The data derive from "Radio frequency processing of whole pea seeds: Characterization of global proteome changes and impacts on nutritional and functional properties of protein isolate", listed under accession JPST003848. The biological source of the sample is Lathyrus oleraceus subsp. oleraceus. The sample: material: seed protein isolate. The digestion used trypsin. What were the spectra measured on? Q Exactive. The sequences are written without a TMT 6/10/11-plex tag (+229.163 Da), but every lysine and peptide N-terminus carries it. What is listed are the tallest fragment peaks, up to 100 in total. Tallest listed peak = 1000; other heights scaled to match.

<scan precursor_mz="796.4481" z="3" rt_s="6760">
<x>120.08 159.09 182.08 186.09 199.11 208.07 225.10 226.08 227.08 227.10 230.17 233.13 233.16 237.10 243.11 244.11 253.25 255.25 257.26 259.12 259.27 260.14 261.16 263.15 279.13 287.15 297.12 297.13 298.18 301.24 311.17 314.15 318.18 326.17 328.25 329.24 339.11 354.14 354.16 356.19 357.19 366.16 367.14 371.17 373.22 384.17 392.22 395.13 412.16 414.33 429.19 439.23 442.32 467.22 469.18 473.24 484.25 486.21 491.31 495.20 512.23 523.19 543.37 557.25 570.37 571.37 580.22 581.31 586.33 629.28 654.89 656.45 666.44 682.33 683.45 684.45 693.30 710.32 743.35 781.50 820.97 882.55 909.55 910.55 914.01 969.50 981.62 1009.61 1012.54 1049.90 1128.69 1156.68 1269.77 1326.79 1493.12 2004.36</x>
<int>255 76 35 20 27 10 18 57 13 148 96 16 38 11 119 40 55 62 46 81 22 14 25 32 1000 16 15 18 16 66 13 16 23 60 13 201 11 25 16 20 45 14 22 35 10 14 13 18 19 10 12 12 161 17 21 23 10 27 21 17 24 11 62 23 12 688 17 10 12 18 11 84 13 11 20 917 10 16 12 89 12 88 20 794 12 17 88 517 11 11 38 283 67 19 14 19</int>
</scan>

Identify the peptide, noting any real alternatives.
VLELPEVFIGANQWGLIPY, 99%

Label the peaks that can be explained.
120.08: imm. F | 159.09: imm. W | 182.08: y1 | 186.09: internal AN | 199.11: internal PE-CO | 227.10: internal PE | 230.17: whole tag | 233.16: internal FI-CO | 243.11: internal NQ | 244.11: internal WG | 261.16: internal FI | 279.13: y2 | 301.24: a1 | 314.15: internal ANQ | 318.18: internal FIG | 326.17: internal PEV | 329.24: b1 | 356.19: internal IGAN | 357.19: internal WGL | 371.17: internal GANQ | 392.22: y3 | 414.33: a2 | 429.19: internal NQW | 442.32: b2 | 473.24: internal PEVF | 486.21: internal NQWG | 543.37: a3 | 571.37: b3 | 586.33: internal PEVFI | 656.45: a4 | 666.44: b4-H2O | 684.45: b4 | 781.50: b5 | 882.55: a6 | 910.55: b6 | 981.62: a7 | 1009.61: b7 | 1128.69: a8 | 1156.68: b8 | 1269.77: b9 | 1326.79: b10

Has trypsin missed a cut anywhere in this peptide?
Count: 0.

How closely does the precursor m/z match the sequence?
The error is +3.6 ppm relative to the theoretical m/z of 796.4453.

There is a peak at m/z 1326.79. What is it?
Assignment for m/z 1326.79: b10, i.e. the first 10 residues (VLELPEVFIG), charge 1+.